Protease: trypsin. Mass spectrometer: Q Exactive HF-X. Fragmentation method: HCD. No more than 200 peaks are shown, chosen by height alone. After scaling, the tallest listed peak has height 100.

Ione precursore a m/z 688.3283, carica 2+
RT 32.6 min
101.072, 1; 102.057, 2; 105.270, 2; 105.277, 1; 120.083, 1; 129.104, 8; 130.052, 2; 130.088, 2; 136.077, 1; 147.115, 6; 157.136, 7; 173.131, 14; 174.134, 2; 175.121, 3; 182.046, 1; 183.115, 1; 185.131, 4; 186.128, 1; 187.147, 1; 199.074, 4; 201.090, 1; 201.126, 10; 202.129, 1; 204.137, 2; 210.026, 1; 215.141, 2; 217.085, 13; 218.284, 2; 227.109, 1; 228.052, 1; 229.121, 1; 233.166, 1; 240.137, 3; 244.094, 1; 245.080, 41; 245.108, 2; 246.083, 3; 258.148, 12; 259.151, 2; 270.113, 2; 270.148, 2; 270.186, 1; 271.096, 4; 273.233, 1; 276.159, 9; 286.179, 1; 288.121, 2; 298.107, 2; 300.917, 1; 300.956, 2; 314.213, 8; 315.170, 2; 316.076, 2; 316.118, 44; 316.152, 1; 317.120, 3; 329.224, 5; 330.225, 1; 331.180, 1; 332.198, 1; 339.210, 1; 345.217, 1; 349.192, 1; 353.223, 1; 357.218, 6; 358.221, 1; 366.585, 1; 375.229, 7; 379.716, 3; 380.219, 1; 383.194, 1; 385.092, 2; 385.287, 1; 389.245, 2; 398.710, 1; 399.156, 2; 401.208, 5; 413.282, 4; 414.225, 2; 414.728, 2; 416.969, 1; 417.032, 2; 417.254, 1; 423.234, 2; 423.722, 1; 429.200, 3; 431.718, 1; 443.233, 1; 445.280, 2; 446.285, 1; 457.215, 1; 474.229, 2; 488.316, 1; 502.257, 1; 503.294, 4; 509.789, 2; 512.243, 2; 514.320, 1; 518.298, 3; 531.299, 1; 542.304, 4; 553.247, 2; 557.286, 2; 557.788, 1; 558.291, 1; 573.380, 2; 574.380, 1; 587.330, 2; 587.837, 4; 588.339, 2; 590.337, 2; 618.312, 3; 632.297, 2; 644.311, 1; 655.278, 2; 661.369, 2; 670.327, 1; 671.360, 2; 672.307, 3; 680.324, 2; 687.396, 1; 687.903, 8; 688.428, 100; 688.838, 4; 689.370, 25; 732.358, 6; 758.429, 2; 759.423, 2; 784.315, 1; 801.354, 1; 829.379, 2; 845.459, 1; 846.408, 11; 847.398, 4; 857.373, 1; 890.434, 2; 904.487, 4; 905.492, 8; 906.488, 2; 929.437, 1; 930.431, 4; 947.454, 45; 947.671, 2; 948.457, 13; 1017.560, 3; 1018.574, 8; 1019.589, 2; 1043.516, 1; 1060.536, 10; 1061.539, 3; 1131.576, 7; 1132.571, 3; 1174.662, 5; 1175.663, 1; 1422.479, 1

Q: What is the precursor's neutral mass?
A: The calculation (m/z − 1.00728) × 2 returns 1374.642 Da.

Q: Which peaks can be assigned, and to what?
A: 947.454: y8; 316.118: b3; 245.080: b2; 948.457: y8 13C; 217.085: a2; 258.148: y2-H2O; 846.408: y7; 1060.536: y9; 276.159: y2; 129.104: y1-H2O; 157.136: internal AI-CO; 1131.576: y10; 147.115: y1; 732.358: y6; 401.208: a4; 503.294: y4; 930.431: y8-NH3; 185.131: internal AI; 1132.571: y10 13C; 1061.539: y9 13C; 317.120: b3 13C; 618.312: y5; 246.083: b2 13C; 429.200: b4; 298.107: b3-H2O; 557.286: y10-H2O 2+; 474.229: y8 2+; 130.088: y1-NH3; 288.121: a3; 512.243: b5-H2O; 215.141: internal IT; 102.057: imm E; 259.151: y2-H2O 13C; 389.245: y3; 829.379: y7-NH3; 443.233: internal ITNN; 557.788: y10-H2O 2+ 13C; 929.437: y8-H2O; 1043.516: y9-NH3; 201.090: internal EA; 228.052: b2-NH3; 558.291: y10-H2O 2+ 13C2; 286.179: internal AIT; 187.147: internal IT-CO

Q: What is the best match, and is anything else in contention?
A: N[+0.9840]EAITNNDNIEK
Match confidence: 0.99